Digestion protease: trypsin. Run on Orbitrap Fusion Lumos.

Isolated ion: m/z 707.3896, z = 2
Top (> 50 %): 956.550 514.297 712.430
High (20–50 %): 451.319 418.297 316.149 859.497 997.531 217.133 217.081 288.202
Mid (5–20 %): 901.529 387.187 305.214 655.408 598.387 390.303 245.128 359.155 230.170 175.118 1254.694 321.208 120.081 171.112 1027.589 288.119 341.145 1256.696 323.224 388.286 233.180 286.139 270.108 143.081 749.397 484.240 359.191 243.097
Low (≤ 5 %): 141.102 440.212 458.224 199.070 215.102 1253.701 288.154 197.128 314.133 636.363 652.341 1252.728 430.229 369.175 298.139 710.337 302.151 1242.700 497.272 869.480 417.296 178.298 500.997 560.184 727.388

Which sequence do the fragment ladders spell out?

The precursor is at m/z 707.3896, its charge is 2+, and its neutral mass is 1412.765 Da.

Reading from the C-terminal end, the y series starts at water plus a proton (19.018):
y1 451.319: +432.301 = K(+304.21)
y2 598.387: +147.068 = F
y3 655.408: +57.021 = G
y4 712.430: +57.022 = G
y5 859.497: +147.067 = F
y6 956.550: +97.053 = P
y7 1027.589: +71.039 = A
Delta (MH+ - last y): 386.18 = a gap (residues unknown)

The b ions, taken from the N-terminus, build up from a proton (1.007):
b2 217.081: +216.074 = tentatively C + L/I, or D + T, or E + S, order unknown
b3 316.149: +99.068 = V
b4 387.187: +71.038 = A
b5 458.224: +71.037 = A

Reading, N- to C-terminus: [216.074 Da]VAAPFGGFK(tmtpro) (unresolved stretches are given as masses).

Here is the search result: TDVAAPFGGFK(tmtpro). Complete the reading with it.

Gap 216.074 -> TD (216.075)
Total: 1412.762 Da calculated, 1412.765 Da from the precursor.

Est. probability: 99%
Fragment annotation: immonium F at 120.08, internal AA at 143.08, internal VA at 171.11, b2-H2O at 199.07, internal DV at 215.10, b2 at 217.08, internal PF-CO at 217.13, internal PF at 245.13, internal DVA at 286.14, a3 at 288.15, b3-H2O at 298.14, internal PFG at 302.15, cleaved tag at 305.21, b3 at 316.15, a4 at 359.19, b4-H2O at 369.18, b4 at 387.19, a5 at 430.23, b5-H2O at 440.21, y1 at 451.32, b5 at 458.22, y7^2+ at 514.30, y2 at 598.39, y3 at 655.41, y4 at 712.43, y5 at 859.50, y6 at 956.55, y7 at 1027.59